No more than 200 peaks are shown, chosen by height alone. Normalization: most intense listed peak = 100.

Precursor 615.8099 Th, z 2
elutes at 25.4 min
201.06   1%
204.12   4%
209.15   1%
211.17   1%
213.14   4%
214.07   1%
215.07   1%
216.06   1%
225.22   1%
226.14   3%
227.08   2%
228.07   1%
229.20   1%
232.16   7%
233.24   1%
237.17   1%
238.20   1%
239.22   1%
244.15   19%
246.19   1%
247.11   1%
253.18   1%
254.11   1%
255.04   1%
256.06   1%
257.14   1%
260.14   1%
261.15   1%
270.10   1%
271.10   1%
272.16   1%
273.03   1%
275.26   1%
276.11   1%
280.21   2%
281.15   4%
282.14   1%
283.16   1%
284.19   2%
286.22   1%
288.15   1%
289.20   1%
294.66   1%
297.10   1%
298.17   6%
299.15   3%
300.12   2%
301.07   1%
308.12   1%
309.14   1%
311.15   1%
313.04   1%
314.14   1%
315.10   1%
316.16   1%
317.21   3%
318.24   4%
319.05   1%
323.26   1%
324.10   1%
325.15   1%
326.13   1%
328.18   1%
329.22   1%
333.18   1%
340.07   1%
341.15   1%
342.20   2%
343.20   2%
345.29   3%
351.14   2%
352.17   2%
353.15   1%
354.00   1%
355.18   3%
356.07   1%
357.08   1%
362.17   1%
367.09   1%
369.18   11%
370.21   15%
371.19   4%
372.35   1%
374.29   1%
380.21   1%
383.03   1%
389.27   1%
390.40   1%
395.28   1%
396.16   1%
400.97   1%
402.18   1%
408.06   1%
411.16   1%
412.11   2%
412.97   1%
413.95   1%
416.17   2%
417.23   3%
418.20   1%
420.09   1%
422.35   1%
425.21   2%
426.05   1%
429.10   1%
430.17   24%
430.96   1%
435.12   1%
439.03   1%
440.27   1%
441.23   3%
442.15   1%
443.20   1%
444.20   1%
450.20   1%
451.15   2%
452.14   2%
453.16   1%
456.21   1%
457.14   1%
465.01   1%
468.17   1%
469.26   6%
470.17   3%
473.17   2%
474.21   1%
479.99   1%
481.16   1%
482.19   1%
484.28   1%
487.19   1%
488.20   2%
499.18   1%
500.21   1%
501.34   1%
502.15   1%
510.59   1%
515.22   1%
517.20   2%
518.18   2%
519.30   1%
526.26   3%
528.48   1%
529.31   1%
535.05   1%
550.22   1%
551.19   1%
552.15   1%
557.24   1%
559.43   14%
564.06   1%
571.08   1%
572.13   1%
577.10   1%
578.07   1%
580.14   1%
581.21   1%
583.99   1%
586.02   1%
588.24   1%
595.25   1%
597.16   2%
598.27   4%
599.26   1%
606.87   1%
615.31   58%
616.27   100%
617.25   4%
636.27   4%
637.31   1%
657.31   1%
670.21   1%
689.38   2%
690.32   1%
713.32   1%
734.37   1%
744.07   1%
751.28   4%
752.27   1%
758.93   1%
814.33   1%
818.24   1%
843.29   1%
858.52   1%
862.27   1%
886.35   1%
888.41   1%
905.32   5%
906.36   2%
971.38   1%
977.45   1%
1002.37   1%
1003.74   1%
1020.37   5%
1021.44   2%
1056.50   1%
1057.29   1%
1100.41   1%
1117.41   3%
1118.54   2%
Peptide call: IPDSEYTHIR (0.99)
Modifications: none
Calculated mass: 1229.6041 Da
Taxon: Bacillus subtilis
Precursor neutral mass: 1229.605 Da
Order taken from the database: S4-E5
Peak labels: 288.15 y2 | 425.21 y3 | 526.26 y4 | 689.38 y5 | 345.29 y5^2 | 905.32 y7 | 1020.37 y8 | 1117.41 y9 | 559.43 y9^2 | 326.13 b3 | 1056.50 b9 | 308.12 b3-H2O | 298.17 a3 | 426.05 y3 13C | 690.32 y5 13C | 906.36 y7 13C | 1021.44 y8 13C | 1118.54 y9 13C

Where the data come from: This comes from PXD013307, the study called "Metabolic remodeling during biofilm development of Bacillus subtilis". This sample is of Bacillus subtilis subsp. subtilis NCIB 3610 = ATCC 6051 = DSM 10 origin. The sample: strain: NCIB 3610; material: pellicle biofilm cells; time: 32 h. Digestion of the proteins employed trypsin. Fragmentation method: HCD. MS2 resolution: low (0.5 m/z tolerance).